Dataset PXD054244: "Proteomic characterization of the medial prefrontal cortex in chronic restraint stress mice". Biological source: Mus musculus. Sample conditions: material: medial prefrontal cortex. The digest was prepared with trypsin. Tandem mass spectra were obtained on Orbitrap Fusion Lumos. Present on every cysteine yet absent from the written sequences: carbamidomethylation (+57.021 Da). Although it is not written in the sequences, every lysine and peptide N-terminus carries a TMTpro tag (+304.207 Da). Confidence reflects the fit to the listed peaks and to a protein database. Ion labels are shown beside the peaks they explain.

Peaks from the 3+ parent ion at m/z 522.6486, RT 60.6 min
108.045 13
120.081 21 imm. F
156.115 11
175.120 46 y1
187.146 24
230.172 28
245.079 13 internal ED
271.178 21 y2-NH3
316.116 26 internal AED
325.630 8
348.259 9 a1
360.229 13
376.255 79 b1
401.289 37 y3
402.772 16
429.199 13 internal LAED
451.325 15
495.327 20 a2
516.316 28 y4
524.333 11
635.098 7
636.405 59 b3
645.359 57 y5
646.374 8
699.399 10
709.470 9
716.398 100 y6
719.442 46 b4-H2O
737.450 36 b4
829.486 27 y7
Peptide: AFLTLAEDILR
Est. probability: 0.99
Elemental formula: C66[13C]7H121N15[15N]2O20
Theoretical neutral mass: 1564.9149 Da
Bond coverage: 8 of 10
From protein: Ras-related protein Rab-10 (Rab10, P61027)
Residues: 162-172
Taxon: Mus musculus
Residues the ladder does not order: F2-L3